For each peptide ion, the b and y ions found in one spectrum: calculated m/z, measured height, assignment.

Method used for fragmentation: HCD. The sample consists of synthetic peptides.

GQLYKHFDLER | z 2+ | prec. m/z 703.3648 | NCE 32
175.119[260] y1; 186.087[829] b2;
299.171[490] b3; 304.162[30] y2;
408.704[180] y6²⁺; 417.246[310] y3;
462.235[40] b4; 472.751[90] y7²⁺;
532.273[120] y4; 554.283[170] y8²⁺;
590.330[10] b5; 610.825[180] y9²⁺;
616.309[20] b10²⁺; 674.854[20] y10²⁺;
679.341[400] y5; 816.400[999] y6;
874.457[20] b7; 944.495[440] y7;
989.484[60] b8; 1102.568[20] b9;
1107.558[390] y8; 1220.642[150] y9;
1231.611[30] b10

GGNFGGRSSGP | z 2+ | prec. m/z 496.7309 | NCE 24
115.050[40] b2; 116.071[170] y1;
173.092[160] y2; 229.093[240] b3;
376.162[90] b4; 382.688[100] y8²⁺;
439.709[70] y9²⁺; 560.279[140] y6;
617.300[999] y7; 764.369[320] y8;
820.370[120] b9; 877.391[120] b10;
878.411[60] y9

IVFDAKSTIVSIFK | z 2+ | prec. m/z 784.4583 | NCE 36
147.113[480] y1; 213.160[829] b2;
294.181[999] y2; 360.228[60] b3;
407.265[160] y3; 475.255[200] b4;
488.279[80] b9²⁺; 494.297[490] y4;
511.816[100] y9²⁺; 546.292[80] b5;
547.334[70] y10²⁺; 593.366[280] y5;
604.848[90] y11²⁺; 674.387[50] b6;
678.382[190] y12²⁺; 706.450[120] y6;
727.916[50] y13²⁺; 761.419[100] b7;
807.497[180] y7; 862.467[200] b8;
894.529[659] y8; 975.551[90] b9;
1022.624[250] y9; 1074.619[20] b10;
1093.662[180] y10; 1161.651[60] b11;
1208.688[180] y11; 1355.757[190] y12

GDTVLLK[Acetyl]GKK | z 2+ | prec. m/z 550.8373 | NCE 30
147.113[120] y1; 173.056[60] b2;
274.103[340] b3; 275.208[20] y2;
332.229[170] y3; 364.755[50] y6²⁺;
373.172[160] b4; 414.289[130] y7²⁺;
464.813[410] y8²⁺; 486.256[90] b5;
502.335[240] y4; 522.327[80] y9²⁺;
599.340[30] b6; 615.419[490] y5;
728.503[999] y6; 769.445[30] b7;
827.571[240] y7; 928.619[100] y8

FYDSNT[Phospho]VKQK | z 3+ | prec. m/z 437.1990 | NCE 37
147.113[699] y1; 275.171[659] y2;
311.139[120] b2; 403.266[999] y3;
502.335[589] y4; 999.451[60] y8

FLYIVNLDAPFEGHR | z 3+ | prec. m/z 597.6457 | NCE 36
175.119[260] y1; 261.160[559] b2;
312.178[40] y2; 323.159[10] y5²⁺;
369.199[380] y3; 371.685[280] y6²⁺;
407.204[60] y7²⁺; 424.223[240] b3;
464.717[20] y8²⁺; 498.242[240] y4;
521.259[20] y9²⁺; 537.307[60] b4;
578.281[20] y10²⁺; 627.815[10] y11²⁺;
636.376[20] b5; 645.310[290] y5;
742.363[999] y6; 750.419[20] b6;
813.400[719] y7; 928.427[529] y8;
1041.511[180] y9; 1155.554[230] y10;
1254.623[130] y11

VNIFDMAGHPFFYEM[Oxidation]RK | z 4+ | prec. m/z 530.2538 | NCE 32
147.113[50] y1; 214.119[999] b2;
303.214[10] y2; 327.203[80] b3;
371.681[20] y5²⁺; 445.215[20] y6²⁺;
450.249[130] y3; 466.892[20] y11³⁺;
510.572[80] y12³⁺; 518.750[40] y7²⁺;
548.915[80] y13³⁺; 567.276[430] y8²⁺;
579.292[90] y4; 597.938[70] y14³⁺;
635.632[20] y15³⁺; 635.805[150] y9²⁺;
664.316[290] y10²⁺; 699.835[589] y11²⁺;
742.355[120] y5; 765.355[579] y12²⁺;
791.376[350] b7; 822.869[839] y13²⁺;
889.424[150] y6; 896.403[639] y14²⁺;
1036.492[70] y7; 1133.545[599] y8

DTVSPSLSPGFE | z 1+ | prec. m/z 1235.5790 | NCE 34
148.060[50] y1; 217.082[50] b2;
295.129[170] y2; 316.150[60] b3;
352.150[60] y3; 403.182[130] b4;
449.203[999] y4; 500.235[120] b5;
536.235[340] y5; 587.267[50] b6;
700.351[40] b7; 787.383[60] b8;
833.404[140] y8; 920.436[30] y9